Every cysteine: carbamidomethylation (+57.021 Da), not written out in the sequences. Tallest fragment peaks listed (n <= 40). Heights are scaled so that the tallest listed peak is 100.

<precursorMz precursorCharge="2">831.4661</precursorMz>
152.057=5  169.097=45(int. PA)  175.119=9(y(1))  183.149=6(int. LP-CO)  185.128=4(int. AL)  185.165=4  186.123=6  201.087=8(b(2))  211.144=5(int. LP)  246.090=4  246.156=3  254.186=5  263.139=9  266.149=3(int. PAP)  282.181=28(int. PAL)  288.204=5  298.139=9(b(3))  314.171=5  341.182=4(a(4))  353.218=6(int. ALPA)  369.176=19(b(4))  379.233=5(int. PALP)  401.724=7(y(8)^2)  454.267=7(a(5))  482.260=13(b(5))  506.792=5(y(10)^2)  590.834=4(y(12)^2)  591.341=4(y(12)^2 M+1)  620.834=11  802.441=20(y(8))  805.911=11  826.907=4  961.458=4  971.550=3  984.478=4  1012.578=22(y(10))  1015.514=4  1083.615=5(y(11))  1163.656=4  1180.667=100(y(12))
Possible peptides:
- AEPALPAPLPSAATLSR, 99%
Modifications: none; Chemical formula: C74H124N20O23; Calculated monoisotopic mass: 1660.9148 Da; Matched intensity: 79%; Cleavages seen: 8 of 16; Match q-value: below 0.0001; Organism: Ruegeria pomeroyi; Observed mass: 1660.918 Da; Order not fixed by the main ion series: A1-E2, P8-L9, P10-S16

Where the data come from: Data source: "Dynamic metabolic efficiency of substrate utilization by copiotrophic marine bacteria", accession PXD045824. The study's record names Alteromonas macleodii and Ruegeria pomeroyi DSS-3. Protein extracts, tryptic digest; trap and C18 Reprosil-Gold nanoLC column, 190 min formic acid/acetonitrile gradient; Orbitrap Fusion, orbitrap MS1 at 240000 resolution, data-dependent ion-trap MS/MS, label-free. Experimental condition: strain: DSS-3; material: cells; medium: glucose + acetate. The digest was prepared with trypsin. Acquisition instrument: Orbitrap Fusion.